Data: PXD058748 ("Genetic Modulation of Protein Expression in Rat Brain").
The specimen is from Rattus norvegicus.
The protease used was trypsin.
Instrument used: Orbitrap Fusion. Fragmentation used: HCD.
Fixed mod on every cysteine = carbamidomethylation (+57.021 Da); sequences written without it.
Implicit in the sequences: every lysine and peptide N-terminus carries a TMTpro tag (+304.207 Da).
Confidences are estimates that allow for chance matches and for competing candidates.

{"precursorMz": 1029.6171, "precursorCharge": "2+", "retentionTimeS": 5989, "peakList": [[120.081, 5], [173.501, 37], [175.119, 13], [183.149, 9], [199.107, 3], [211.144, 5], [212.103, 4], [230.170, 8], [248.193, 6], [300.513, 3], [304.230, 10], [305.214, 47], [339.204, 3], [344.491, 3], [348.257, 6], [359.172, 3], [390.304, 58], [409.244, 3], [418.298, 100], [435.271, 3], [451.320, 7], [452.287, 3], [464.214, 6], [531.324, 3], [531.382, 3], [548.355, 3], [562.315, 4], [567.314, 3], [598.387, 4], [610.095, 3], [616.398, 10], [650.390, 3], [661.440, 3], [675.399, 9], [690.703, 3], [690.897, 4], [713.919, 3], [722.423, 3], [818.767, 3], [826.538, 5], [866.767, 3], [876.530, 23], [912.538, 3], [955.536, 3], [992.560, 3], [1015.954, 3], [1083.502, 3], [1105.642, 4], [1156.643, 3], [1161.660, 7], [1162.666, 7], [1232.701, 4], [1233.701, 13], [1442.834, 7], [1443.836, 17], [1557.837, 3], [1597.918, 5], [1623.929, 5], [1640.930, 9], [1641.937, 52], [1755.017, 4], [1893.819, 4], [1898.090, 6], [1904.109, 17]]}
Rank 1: LPTPIAGLDNTILFLR, probability 99%
PTMs: only the fixed ones; Molecular formula: C90[13C]7H161N21[15N]2O25; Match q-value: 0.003; Protein: LIM and calponin homology domains 1 (Limch1, A0A8I5XVC5); Precursor neutral mass: 2057.220 Da; Order not shown by the fragments: P2-T3, P4-I5, G7-D9, N10-T11, F14-L15
Explained peaks: imm F 120.081, y1 175.119, int PI-28 183.149, int PT 199.107, int PI 211.144, tag ion 305.214, int PIAG 339.204, a1 390.304, int PTPI 409.244, b1 418.298, y3 435.271, int PIAGL 452.287, y4-17 531.324, y4 548.355, int PIAGLD 567.314, b3-18 598.387, b3 616.398, y5 661.440, b5 826.538, y7 876.530, y10 1161.660, y10+i 1162.666, y11 1232.701, y13 1442.834, y15 1640.930